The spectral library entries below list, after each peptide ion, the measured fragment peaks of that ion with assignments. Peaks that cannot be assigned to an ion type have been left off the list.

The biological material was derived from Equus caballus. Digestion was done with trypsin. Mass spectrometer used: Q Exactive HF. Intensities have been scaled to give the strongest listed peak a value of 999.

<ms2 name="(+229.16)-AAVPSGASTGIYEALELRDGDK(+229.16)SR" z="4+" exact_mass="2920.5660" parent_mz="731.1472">
<data>
<Peak mz="136.076" intensity="71" annotation="Imm-Y"/>
<Peak mz="175.119" intensity="63" annotation="y1"/>
<Peak mz="224.103" intensity="107" annotation="PSG-H2O internal"/>
<Peak mz="230.170" intensity="95" annotation="tag ion"/>
<Peak mz="242.113" intensity="41" annotation="PSG internal"/>
<Peak mz="301.207" intensity="61" annotation="b1"/>
<Peak mz="310.208" intensity="80" annotation="y3++"/>
<Peak mz="372.244" intensity="348" annotation="b2"/>
<Peak mz="396.232" intensity="147" annotation="y5++"/>
<Peak mz="443.318" intensity="104" annotation="a3"/>
<Peak mz="471.313" intensity="999" annotation="b3"/>
<Peak mz="588.339" intensity="75" annotation="y8++"/>
<Peak mz="594.318" intensity="56" annotation="y13+++"/>
<Peak mz="619.408" intensity="142" annotation="y3"/>
<Peak mz="655.397" intensity="84" annotation="b5"/>
<Peak mz="712.419" intensity="312" annotation="b6"/>
<Peak mz="744.920" intensity="125" annotation="y11++"/>
<Peak mz="755.461" intensity="44" annotation="a7"/>
<Peak mz="783.456" intensity="141" annotation="b7"/>
<Peak mz="791.457" intensity="89" annotation="y5"/>
<Peak mz="800.930" intensity="56" annotation="y12-NH3++"/>
<Peak mz="809.441" intensity="121" annotation="y12++"/>
<Peak mz="852.478" intensity="49" annotation="b8-H2O"/>
<Peak mz="870.490" intensity="48" annotation="b8"/>
<Peak mz="882.462" intensity="88" annotation="y13-NH3++"/>
<Peak mz="890.973" intensity="318" annotation="y13++"/>
<Peak mz="947.515" intensity="80" annotation="y14++"/>
<Peak mz="967.515" intensity="75" annotation="y15-NH3++"/>
<Peak mz="976.025" intensity="265" annotation="y15++"/>
<Peak mz="1026.550" intensity="131" annotation="y16++"/>
<Peak mz="1028.557" intensity="90" annotation="b10"/>
<Peak mz="1061.559" intensity="42" annotation="y17-NH3++"/>
<Peak mz="1070.065" intensity="119" annotation="y17++"/>
<Peak mz="1134.096" intensity="43" annotation="y19++"/>
<Peak mz="1177.610" intensity="51" annotation="y20++"/>
</data>
</ms2>
Chance of being right: 99%

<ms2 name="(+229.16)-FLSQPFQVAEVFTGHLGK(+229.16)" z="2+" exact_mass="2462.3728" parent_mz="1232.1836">
<data>
<Peak mz="110.072" intensity="216" annotation="Imm-H"/>
<Peak mz="230.170" intensity="902" annotation="tag ion"/>
<Peak mz="349.243" intensity="232" annotation="a1"/>
<Peak mz="373.187" intensity="260" annotation="QPF internal"/>
<Peak mz="376.275" intensity="157" annotation="y1"/>
<Peak mz="377.238" intensity="739" annotation="b1"/>
<Peak mz="433.297" intensity="611" annotation="y2"/>
<Peak mz="462.327" intensity="131" annotation="a2"/>
<Peak mz="472.255" intensity="83" annotation="PFQV internal"/>
<Peak mz="490.322" intensity="539" annotation="b2"/>
<Peak mz="546.381" intensity="462" annotation="y3"/>
<Peak mz="549.359" intensity="88" annotation="a3"/>
<Peak mz="559.344" intensity="124" annotation="b3-H2O"/>
<Peak mz="577.354" intensity="646" annotation="b3"/>
<Peak mz="672.334" intensity="86" annotation="PFQVAE internal"/>
<Peak mz="677.418" intensity="413" annotation="a4"/>
<Peak mz="683.440" intensity="313" annotation="y4"/>
<Peak mz="687.402" intensity="287" annotation="b4-H2O"/>
<Peak mz="705.413" intensity="999" annotation="b4"/>
<Peak mz="740.461" intensity="404" annotation="y5"/>
<Peak mz="841.508" intensity="307" annotation="y6"/>
<Peak mz="921.540" intensity="97" annotation="a6"/>
<Peak mz="949.534" intensity="162" annotation="b6"/>
<Peak mz="988.577" intensity="396" annotation="y7"/>
<Peak mz="1049.597" intensity="97" annotation="a7"/>
<Peak mz="1077.593" intensity="339" annotation="b7"/>
<Peak mz="1087.646" intensity="207" annotation="y8"/>
<Peak mz="1176.661" intensity="182" annotation="b8"/>
<Peak mz="1216.688" intensity="139" annotation="y9"/>
<Peak mz="1223.684" intensity="82" annotation="precursor-NH3++"/>
<Peak mz="1247.698" intensity="108" annotation="b9"/>
<Peak mz="1287.726" intensity="344" annotation="y10"/>
<Peak mz="1376.742" intensity="191" annotation="b10"/>
<Peak mz="1386.794" intensity="142" annotation="y11"/>
<Peak mz="1475.809" intensity="108" annotation="b11"/>
<Peak mz="1758.974" intensity="362" annotation="y14"/>
</data>
</ms2>
Chance of being right: 99%

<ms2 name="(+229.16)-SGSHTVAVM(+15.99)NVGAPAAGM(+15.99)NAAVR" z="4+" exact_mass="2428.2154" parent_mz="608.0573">
<data>
<Peak mz="141.102" intensity="289" annotation="AP-CO internal"/>
<Peak mz="169.097" intensity="312" annotation="AP internal"/>
<Peak mz="175.119" intensity="168" annotation="y1"/>
<Peak mz="240.134" intensity="117" annotation="APA internal"/>
<Peak mz="262.085" intensity="111" annotation="M(+15.99)N internal"/>
<Peak mz="299.661" intensity="88" annotation="b4++"/>
<Peak mz="341.179" intensity="138" annotation="b5-H2O++"/>
<Peak mz="345.224" intensity="79" annotation="y3"/>
<Peak mz="350.185" intensity="285" annotation="b5++"/>
<Peak mz="361.154" intensity="73" annotation="VM(+15.99)N internal"/>
<Peak mz="390.713" intensity="128" annotation="b6-H2O++"/>
<Peak mz="399.719" intensity="259" annotation="b6++"/>
<Peak mz="435.237" intensity="999" annotation="b7++"/>
<Peak mz="484.772" intensity="589" annotation="b8++"/>
<Peak mz="487.248" intensity="262" annotation="y10++"/>
<Peak mz="530.304" intensity="149" annotation="y5"/>
<Peak mz="558.289" intensity="495" annotation="b9++"/>
<Peak mz="598.315" intensity="86" annotation="b4"/>
<Peak mz="615.310" intensity="370" annotation="b10++"/>
<Peak mz="664.846" intensity="92" annotation="b11++"/>
<Peak mz="670.363" intensity="284" annotation="y7-CH4SO"/>
<Peak mz="693.356" intensity="150" annotation="b12++"/>
<Peak mz="699.362" intensity="138" annotation="b5"/>
<Peak mz="734.362" intensity="147" annotation="y7"/>
<Peak mz="741.400" intensity="340" annotation="y8-CH4SO"/>
<Peak mz="798.430" intensity="171" annotation="b6"/>
<Peak mz="805.398" intensity="217" annotation="y8"/>
<Peak mz="812.437" intensity="232" annotation="y9-CH4SO"/>
<Peak mz="869.468" intensity="170" annotation="b7"/>
<Peak mz="876.435" intensity="139" annotation="y9"/>
<Peak mz="909.490" intensity="497" annotation="y10-CH4SO"/>
<Peak mz="968.537" intensity="118" annotation="b8"/>
<Peak mz="973.487" intensity="193" annotation="y10"/>
<Peak mz="1037.549" intensity="168" annotation="y12-CH4SO"/>
</data>
</ms2>
Chance of being right: 99%

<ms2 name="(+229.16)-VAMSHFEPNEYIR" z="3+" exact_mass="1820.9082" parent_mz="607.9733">
<data>
<Peak mz="110.071" intensity="999" annotation="Imm-H"/>
<Peak mz="120.081" intensity="236" annotation="Imm-F"/>
<Peak mz="136.076" intensity="37" annotation="Imm-Y"/>
<Peak mz="175.119" intensity="153" annotation="y1"/>
<Peak mz="212.103" intensity="61" annotation="PN internal"/>
<Peak mz="230.170" intensity="57" annotation="tag ion"/>
<Peak mz="244.093" intensity="34" annotation="NE internal"/>
<Peak mz="271.176" intensity="23" annotation="y2-NH3"/>
<Peak mz="301.243" intensity="27" annotation="a1"/>
<Peak mz="329.238" intensity="76" annotation="b1"/>
<Peak mz="341.145" intensity="102" annotation="EPN internal"/>
<Peak mz="369.201" intensity="65" annotation="b5-H2O++"/>
<Peak mz="378.207" intensity="169" annotation="b5++"/>
<Peak mz="400.275" intensity="156" annotation="b2"/>
<Peak mz="407.156" intensity="23" annotation="NEY internal"/>
<Peak mz="451.265" intensity="69" annotation="y3"/>
<Peak mz="503.321" intensity="38" annotation="a3"/>
<Peak mz="504.208" intensity="58" annotation="PNEY internal"/>
<Peak mz="516.263" intensity="35" annotation="b7++"/>
<Peak mz="531.316" intensity="271" annotation="b3"/>
<Peak mz="580.308" intensity="31" annotation="y4"/>
<Peak mz="590.353" intensity="88" annotation="a4"/>
<Peak mz="600.337" intensity="148" annotation="b4-H2O"/>
<Peak mz="618.347" intensity="598" annotation="b4"/>
<Peak mz="677.326" intensity="30" annotation="y5-NH3"/>
<Peak mz="694.351" intensity="72" annotation="y5"/>
<Peak mz="727.411" intensity="49" annotation="a5"/>
<Peak mz="755.406" intensity="63" annotation="b5"/>
<Peak mz="774.376" intensity="44" annotation="y6-NH3"/>
<Peak mz="791.404" intensity="455" annotation="y6"/>
<Peak mz="902.431" intensity="33" annotation="y7-H2O"/>
<Peak mz="920.446" intensity="117" annotation="y7"/>
<Peak mz="1067.515" intensity="139" annotation="y8"/>
</data>
</ms2>
Chance of being right: 99%

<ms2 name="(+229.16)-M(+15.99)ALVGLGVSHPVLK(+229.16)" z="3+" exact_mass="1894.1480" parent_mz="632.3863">
<data>
<Peak mz="110.072" intensity="879" annotation="Imm-H"/>
<Peak mz="169.134" intensity="116" annotation="PV-CO internal"/>
<Peak mz="197.103" intensity="114" annotation="SH-CO internal"/>
<Peak mz="197.128" intensity="81" annotation="PV internal"/>
<Peak mz="225.098" intensity="74" annotation="SH internal"/>
<Peak mz="230.170" intensity="220" annotation="tag ion"/>
<Peak mz="235.119" intensity="27" annotation="HP internal"/>
<Peak mz="343.244" intensity="64" annotation="y4++"/>
<Peak mz="376.276" intensity="229" annotation="y1"/>
<Peak mz="377.206" intensity="28" annotation="b1"/>
<Peak mz="411.773" intensity="30" annotation="y5++"/>
<Peak mz="448.242" intensity="44" annotation="b2"/>
<Peak mz="489.360" intensity="360" annotation="y2"/>
<Peak mz="497.329" intensity="82" annotation="b3-CH4SO"/>
<Peak mz="561.327" intensity="73" annotation="b3"/>
<Peak mz="588.428" intensity="149" annotation="y3"/>
<Peak mz="596.397" intensity="96" annotation="b4-CH4SO"/>
<Peak mz="611.057" intensity="80" annotation="precursor-CH4SO+++"/>
<Peak mz="653.418" intensity="116" annotation="b5-CH4SO"/>
<Peak mz="660.395" intensity="107" annotation="b4"/>
<Peak mz="685.481" intensity="999" annotation="y4"/>
<Peak mz="717.416" intensity="132" annotation="b5"/>
<Peak mz="766.503" intensity="95" annotation="b6-CH4SO"/>
<Peak mz="822.540" intensity="30" annotation="y5"/>
<Peak mz="823.523" intensity="184" annotation="b7-CH4SO"/>
<Peak mz="830.500" intensity="62" annotation="b6"/>
<Peak mz="887.522" intensity="142" annotation="b7"/>
<Peak mz="909.570" intensity="43" annotation="y6"/>
<Peak mz="922.592" intensity="114" annotation="b8-CH4SO"/>
<Peak mz="986.590" intensity="53" annotation="b8"/>
<Peak mz="991.614" intensity="72" annotation="y7-NH3"/>
<Peak mz="1009.625" intensity="146" annotation="b9-CH4SO"/>
<Peak mz="1055.612" intensity="35" annotation="b9-H2O"/>
<Peak mz="1073.624" intensity="79" annotation="b9"/>
</data>
</ms2>
Chance of being right: 99%